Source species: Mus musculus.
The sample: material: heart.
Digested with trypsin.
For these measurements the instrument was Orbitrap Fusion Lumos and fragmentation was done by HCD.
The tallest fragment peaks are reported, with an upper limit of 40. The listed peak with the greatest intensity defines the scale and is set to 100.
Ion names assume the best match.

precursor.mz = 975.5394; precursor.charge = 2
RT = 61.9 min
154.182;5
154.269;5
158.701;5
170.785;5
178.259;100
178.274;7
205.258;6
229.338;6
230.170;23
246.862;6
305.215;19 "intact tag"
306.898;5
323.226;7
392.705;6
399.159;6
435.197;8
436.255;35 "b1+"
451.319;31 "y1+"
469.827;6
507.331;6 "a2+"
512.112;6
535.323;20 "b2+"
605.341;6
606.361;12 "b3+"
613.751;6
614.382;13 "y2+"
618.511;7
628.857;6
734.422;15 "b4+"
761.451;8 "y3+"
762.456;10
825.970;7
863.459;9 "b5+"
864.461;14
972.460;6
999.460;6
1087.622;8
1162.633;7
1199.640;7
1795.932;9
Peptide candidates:
  (tmtpro)-MVAQEGPTAFYK(tmtpro)	99%
Molecular formula: C77[13C]14H142N16[15N]4O24S
Precursor error: +3.3 ppm
Intensity explained: 35%
Source protein: Putative mitochondrial transporter UCP3 (Ucp3, P56501)
Neutral mass: 1949.064 Da
Order not fixed by the main ion series: G6-A9